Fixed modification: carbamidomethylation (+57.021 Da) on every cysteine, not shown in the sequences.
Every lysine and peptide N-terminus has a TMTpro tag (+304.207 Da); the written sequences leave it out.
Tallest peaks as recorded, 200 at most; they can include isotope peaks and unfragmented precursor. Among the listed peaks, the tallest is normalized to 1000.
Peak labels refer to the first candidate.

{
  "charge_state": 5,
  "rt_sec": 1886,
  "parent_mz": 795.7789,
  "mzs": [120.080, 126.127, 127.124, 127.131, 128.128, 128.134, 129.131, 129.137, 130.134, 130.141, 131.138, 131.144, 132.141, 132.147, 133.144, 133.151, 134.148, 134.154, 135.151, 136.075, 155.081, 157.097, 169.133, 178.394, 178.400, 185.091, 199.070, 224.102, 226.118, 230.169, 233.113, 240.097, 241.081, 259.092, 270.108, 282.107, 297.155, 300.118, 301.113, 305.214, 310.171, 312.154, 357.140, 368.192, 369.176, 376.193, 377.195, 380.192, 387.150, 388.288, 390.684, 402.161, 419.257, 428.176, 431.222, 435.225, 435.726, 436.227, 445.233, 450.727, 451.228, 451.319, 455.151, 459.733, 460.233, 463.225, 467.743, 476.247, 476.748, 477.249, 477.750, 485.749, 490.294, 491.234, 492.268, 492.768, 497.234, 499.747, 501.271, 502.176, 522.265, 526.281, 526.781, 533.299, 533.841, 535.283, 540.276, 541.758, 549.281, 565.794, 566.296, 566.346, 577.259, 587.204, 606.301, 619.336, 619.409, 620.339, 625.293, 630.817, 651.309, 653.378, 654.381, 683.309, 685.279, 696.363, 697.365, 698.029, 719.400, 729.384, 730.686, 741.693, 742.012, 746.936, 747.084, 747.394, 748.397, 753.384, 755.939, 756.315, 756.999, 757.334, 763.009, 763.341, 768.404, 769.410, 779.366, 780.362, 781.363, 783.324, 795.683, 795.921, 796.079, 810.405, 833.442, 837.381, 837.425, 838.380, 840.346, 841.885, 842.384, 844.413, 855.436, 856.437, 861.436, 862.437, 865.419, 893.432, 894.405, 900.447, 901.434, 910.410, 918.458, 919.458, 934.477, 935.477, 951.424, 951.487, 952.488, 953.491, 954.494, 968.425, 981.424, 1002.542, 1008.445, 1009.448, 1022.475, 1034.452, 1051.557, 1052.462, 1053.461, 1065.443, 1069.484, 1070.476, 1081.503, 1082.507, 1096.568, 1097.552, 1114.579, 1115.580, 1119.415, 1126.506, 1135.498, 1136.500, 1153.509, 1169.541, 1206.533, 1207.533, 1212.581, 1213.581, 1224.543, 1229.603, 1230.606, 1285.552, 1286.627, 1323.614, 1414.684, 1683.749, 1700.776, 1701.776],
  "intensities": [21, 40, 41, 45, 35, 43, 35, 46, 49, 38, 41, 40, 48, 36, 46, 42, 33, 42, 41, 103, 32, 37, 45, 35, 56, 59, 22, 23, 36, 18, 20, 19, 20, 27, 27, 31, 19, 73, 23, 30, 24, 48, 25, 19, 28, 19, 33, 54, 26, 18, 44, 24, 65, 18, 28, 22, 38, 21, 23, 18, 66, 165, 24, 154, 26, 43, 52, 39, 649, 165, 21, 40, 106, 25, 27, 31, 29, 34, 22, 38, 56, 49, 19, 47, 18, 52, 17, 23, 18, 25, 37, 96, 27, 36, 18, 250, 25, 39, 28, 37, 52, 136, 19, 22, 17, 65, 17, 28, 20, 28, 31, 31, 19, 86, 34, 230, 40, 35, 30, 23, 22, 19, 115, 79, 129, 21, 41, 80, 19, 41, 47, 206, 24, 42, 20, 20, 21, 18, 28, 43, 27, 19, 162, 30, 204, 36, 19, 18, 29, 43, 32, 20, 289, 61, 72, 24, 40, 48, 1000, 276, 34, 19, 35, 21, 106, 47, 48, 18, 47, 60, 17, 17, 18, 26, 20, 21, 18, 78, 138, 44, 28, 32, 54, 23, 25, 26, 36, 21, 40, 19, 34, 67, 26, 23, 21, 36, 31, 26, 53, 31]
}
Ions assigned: y1 +K (451.319), y2 +D (566.346), y3 +S (653.378), y4 +D (768.404), y5 +S (855.436), y6 +P (952.488), y6++ (476.748), y7 +V (1051.557), y7++ (526.281), b1 +N (419.257), b2 +A (490.294), b3 +E (619.336), b4 +Q (747.394), b5 +N (861.436), b6 +G (918.458), b8 +PV (1114.579), b9 +D (1229.603), b10 +G (1286.627), b11 +Q (1414.684), b14 +GDN (1700.776), y4-NH3++ (376.193), y5-H2O (837.425), y6-H2O (934.477), y6-H2O++ (467.743), b4-H2O (729.384), b5-NH3 (844.413), b6-H2O (900.447), b6-NH3 (901.434), b8-H2O (1096.568), b8-NH3 (1097.552), b9-NH3 (1212.581), b14-NH3 (1683.749), a4 (719.400), a5 (833.442), internal GP (155.081), internal PS-CO (157.097), internal PS (185.091), internal PQ (226.118), internal PSD-H2O (282.107), internal PQA (297.155), internal PSD (300.118), internal DGQ (301.113), internal PVD (312.154), internal NGPV (368.192), internal GPVD (369.176), internal PGPQ (380.192), internal PSDS (387.150), internal QGTD (402.161), internal PGPQA (451.228), internal PVDGQ (497.234), internal PSDSD (502.176), internal PGPQAA (522.265), internal PQAAEQ (625.293), cleaved tag (305.214), reporter ion (126.127), reporter ion (127.124), reporter ion (127.131), reporter ion (128.128), reporter ion (128.134), reporter ion (129.131), reporter ion (129.137), reporter ion (130.134), reporter ion (130.141), reporter ion (131.138), reporter ion (131.144), reporter ion (132.141), reporter ion (132.147), reporter ion (133.144), reporter ion (133.151), reporter ion (134.148), reporter ion (134.154), reporter ion (135.151), y6++ M+1 (477.249), y6++ M+2 (477.750), y7++ M+1 (526.781), b3 M+1 (620.339), y3 M+1 (654.381), b4 M+1 (748.397), y4 M+1 (769.410), y5 M+1 (856.437), b5 M+1 (862.437), b6 M+1 (919.458), y6-H2O M+1 (935.477), y6 M+1 (953.491), y6 M+2 (954.494), b8 M+1 (1115.580), b9-NH3 M+1 (1213.581), b9 M+1 (1230.606), b14 M+1 (1701.776)
Rank 1: NAEQNGPVDGQGDNPGPQAAEQGTDTAVPSDSDK, probability 99%
PTMs: only the fixed ones | Error: -2.0 ppm | From protein: Heat shock 70 kDa protein 4 (HSPA4, P34932) | Protein's organism: Homo sapiens | Measured neutral mass: 3973.858 Da | Order not shown by the fragments: P7-V8, G12-N14, P15-A27

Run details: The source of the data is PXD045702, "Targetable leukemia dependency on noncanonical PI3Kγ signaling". The sample material stems from Homo sapiens. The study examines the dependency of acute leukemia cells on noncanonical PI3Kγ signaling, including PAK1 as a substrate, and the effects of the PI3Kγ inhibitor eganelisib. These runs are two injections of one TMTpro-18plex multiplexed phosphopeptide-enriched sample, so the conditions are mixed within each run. Urea lysis, reduction/alkylation, LysC/trypsin digestion, TMTpro-18plex labelling, Fe-NTA phosphopeptide enrichment (mini-phos), StageTip desalting; nanoLC on Accucore C18 column, Orbitrap Fusion Lumos with FAIMSpro, high-resolution MS2. Recorded for this sample: extract: phosphopeptide enrichment (Fe-NTA). Protease for the digest: trypsin. MS instrument: Orbitrap Fusion Lumos | fragmentation: HCD.